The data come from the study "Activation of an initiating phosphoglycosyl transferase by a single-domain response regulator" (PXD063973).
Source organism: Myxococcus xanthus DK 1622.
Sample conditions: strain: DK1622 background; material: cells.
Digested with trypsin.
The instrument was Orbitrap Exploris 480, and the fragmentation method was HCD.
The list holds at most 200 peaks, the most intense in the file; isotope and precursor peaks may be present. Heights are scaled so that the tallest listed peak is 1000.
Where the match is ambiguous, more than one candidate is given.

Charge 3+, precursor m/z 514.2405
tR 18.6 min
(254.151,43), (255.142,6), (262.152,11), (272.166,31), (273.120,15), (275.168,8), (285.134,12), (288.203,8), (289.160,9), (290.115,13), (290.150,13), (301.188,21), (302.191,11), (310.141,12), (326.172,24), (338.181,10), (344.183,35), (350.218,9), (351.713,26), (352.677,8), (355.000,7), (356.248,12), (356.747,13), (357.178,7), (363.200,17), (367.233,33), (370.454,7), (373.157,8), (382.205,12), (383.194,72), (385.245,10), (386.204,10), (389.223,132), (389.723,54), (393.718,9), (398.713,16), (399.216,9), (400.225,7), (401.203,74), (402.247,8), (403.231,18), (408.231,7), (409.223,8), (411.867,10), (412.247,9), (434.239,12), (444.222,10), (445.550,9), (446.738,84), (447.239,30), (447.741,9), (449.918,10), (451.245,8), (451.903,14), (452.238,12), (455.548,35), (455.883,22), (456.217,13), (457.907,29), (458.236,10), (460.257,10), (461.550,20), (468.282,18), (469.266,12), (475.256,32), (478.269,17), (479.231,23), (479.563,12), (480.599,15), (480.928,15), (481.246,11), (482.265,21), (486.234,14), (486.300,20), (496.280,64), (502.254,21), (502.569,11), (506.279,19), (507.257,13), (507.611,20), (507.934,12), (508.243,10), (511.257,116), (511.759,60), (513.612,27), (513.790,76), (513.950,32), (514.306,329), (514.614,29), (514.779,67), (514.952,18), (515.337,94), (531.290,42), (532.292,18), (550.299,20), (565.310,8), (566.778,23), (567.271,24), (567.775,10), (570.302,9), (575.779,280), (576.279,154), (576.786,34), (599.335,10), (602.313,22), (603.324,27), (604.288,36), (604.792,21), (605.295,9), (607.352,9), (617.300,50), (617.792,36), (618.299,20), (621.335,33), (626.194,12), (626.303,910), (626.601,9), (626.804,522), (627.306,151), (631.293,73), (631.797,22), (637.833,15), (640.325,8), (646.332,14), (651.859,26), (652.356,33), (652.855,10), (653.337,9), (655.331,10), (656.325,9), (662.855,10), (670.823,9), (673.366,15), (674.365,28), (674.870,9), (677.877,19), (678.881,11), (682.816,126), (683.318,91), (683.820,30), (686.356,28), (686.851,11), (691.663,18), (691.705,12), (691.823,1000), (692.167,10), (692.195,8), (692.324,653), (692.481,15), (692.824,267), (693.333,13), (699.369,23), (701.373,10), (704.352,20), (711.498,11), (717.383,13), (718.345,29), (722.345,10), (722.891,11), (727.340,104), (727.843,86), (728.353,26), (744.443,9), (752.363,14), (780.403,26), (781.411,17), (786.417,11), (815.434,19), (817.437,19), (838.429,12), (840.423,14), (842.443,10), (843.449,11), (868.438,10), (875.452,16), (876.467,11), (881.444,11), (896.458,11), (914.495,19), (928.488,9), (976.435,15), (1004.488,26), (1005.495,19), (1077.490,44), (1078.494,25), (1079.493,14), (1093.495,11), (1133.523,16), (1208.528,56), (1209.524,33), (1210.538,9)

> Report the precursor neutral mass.
From (m/z − 1.00728) × 3 we get 1539.700 Da.

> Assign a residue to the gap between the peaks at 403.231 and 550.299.
Gap 147.068: phenylalanine (F), residue mass 147.068.

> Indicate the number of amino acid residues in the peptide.
Residues: 13.

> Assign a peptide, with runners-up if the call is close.
SAMTEEDRAFLDR, almost certain

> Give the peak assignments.
403.23,y(3)+
550.30,y(4)+
621.34,y(5)+
389.22,y(6)++
446.74,y(7)++
511.26,y(8)++
575.78,y(9)++
626.30,y(10)++
691.82,y(11)++
461.55,y(11)+++
727.34,y(12)++
290.12,b(3)+
273.12,y(2)-NH3+
386.20,y(3)-NH3+
532.29,y(4)-H2O+
603.32,y(5)-H2O+
1004.49,y(8)-NH3+
502.25,y(8)-H2O++
1133.52,y(9)-NH3+
566.78,y(9)-H2O++
567.27,y(9)-NH3++
617.30,y(10)-H2O++
617.79,y(10)-NH3++
682.82,y(11)-H2O++
373.16,b(4)-H2O+
508.24,parent-H2O+++
389.72,y(6)++ isotope
447.24,y(7)++ isotope
447.74,y(7)++ 2nd isotope
511.76,y(8)++ isotope
567.78,y(9)-NH3++ isotope
576.28,y(9)++ isotope
576.79,y(9)++ 2nd isotope
618.30,y(10)-NH3++ isotope
626.80,y(10)++ isotope
627.31,y(10)++ 2nd isotope
683.32,y(11)-H2O++ isotope
683.82,y(11)-H2O++ 2nd isotope
692.32,y(11)++ isotope
692.82,y(11)++ 2nd isotope
727.84,y(12)++ isotope
1005.50,y(8)-NH3+ isotope